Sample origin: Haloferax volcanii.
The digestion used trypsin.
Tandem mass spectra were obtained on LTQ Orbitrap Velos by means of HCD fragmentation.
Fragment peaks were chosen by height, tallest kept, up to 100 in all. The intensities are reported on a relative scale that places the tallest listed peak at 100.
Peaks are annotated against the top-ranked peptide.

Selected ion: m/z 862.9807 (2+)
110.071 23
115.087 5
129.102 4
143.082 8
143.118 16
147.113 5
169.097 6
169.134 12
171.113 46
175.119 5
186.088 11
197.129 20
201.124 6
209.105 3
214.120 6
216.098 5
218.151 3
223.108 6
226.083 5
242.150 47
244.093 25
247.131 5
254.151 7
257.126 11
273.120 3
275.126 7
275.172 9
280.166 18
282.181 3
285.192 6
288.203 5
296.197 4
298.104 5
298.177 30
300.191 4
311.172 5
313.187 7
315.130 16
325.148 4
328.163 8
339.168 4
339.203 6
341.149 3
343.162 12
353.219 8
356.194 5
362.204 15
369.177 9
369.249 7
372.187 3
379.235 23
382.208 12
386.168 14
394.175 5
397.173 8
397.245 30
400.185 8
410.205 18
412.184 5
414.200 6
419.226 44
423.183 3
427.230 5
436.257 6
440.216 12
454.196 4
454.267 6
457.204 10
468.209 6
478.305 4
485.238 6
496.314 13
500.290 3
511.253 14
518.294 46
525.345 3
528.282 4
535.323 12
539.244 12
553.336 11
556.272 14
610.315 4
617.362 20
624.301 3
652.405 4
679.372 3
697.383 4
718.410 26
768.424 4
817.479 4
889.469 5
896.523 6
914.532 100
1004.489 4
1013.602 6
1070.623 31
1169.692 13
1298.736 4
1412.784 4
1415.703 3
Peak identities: 147.11 [y1] | 218.15 [y2] | 275.17 [y3] | 362.20 [y4] | 419.23 [y5] | 518.29 [y6] | 617.36 [y7] | 718.41 [y8] | 817.48 [y9] | 914.53 [y10] | 1013.60 [y11] | 1070.62 [y12] | 1169.69 [y13] | 1298.74 [y14] | 1412.78 [y15] | 171.11 [b2] | 242.15 [b3] | 313.19 [b4] | 427.23 [b5] | 556.27 [b6] | 129.10 [y1-18] | 201.12 [y2-17] | 896.52 [y10-18] | 410.21 [b5-17] | 539.24 [b6-17] | 143.12 [a2] | 285.19 [a4] | 528.28 [a6] | 115.09 [internal AA-28] | 143.08 [internal AA] | 169.13 [internal VP-28] | 186.09 [internal AN] | 197.13 [internal VP] | 214.12 [internal AAA] | 216.10 [internal SGA] | 226.08 [internal NE-18] | 244.09 [internal NE] | 254.15 [internal GVP] | 257.13 [internal AAN] | 273.12 [internal GSGA] | 280.17 [internal PVT-18] | 282.18 [internal VTV-18] | 296.20 [internal VPV] | 298.18 [internal PVT] | 300.19 [internal VTV] | 315.13 [internal ANE] | 325.15 [internal NEV-18] | 328.16 [internal AAAN] | 343.16 [internal NEV] | 353.22 [internal VGVP] | 386.17 [internal AANE] | 397.25 [internal VPVT] | 400.19 [internal NEVG] | 414.20 [internal ANEV] | 496.31 [internal PVTVV] | 553.34 [internal PVTVVG]
Potential peptides:
  VAAANEVGVPVTVVGSGAK 99%
Calculated monoisotopic mass: 1723.9468 Da
Error: -0.0 ppm
Bonds covered: 17 of 18
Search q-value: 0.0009
Neutral mass: 1723.947 Da